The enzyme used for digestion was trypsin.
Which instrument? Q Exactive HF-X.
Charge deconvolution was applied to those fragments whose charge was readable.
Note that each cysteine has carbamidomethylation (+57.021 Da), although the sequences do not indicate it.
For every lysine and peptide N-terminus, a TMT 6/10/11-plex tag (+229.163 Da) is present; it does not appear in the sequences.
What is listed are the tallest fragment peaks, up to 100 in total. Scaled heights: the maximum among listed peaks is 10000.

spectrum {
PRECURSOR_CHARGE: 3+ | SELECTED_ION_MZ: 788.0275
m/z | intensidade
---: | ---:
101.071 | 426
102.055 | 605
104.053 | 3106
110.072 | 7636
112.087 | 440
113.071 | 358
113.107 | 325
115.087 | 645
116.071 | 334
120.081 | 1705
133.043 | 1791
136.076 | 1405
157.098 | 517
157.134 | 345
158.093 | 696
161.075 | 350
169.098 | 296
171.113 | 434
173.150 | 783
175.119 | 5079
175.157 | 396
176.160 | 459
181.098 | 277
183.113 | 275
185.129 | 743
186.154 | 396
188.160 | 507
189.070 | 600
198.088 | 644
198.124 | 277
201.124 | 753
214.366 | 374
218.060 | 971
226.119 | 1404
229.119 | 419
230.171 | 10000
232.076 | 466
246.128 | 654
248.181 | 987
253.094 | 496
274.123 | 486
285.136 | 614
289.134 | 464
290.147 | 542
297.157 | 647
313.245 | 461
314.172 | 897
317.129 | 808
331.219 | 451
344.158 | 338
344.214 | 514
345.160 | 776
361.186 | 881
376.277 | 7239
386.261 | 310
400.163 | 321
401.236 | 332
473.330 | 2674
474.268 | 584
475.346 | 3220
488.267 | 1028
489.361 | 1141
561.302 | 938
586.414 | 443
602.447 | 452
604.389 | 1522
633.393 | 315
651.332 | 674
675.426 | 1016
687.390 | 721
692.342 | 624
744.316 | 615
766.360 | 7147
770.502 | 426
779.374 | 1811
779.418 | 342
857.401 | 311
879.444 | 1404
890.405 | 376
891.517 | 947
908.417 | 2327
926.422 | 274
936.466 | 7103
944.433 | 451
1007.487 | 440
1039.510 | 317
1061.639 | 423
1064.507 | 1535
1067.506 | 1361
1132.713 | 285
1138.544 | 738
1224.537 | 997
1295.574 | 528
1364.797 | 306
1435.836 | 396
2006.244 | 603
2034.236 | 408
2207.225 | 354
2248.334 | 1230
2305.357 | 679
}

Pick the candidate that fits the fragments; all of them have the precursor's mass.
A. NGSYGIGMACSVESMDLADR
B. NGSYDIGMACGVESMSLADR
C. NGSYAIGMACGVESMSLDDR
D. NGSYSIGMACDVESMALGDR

Choice B, NGSYDIGMACGVESMSLADR. Matching b and y ions: 9 for A, 22 for B, 6 for C and 7 for D.

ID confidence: near certain
Fragment assignments:
mz,ion
102.055,Imm-E
104.053,Imm-M
112.087,Imm-R-NH3
133.043,Imm-C(cam)
136.076,Imm-Y
158.093,y1-NH3
175.119,y1
181.098,y3++
230.171,tag ion
290.147,y2
317.129,int(CGV)
344.158,y3-NH3
344.214,b1
361.186,y3
401.236,b2
474.268,y4
488.267,b3
561.302,y5
651.332,b4
692.342,y6
766.360,b5
779.374,y7
879.444,b6
890.405,y8-H2O
908.417,y8
936.466,b7
1007.487,y9
1039.510,a8
1064.507,y10
1067.506,b8
1138.544,b9
1224.537,y11
1295.574,y12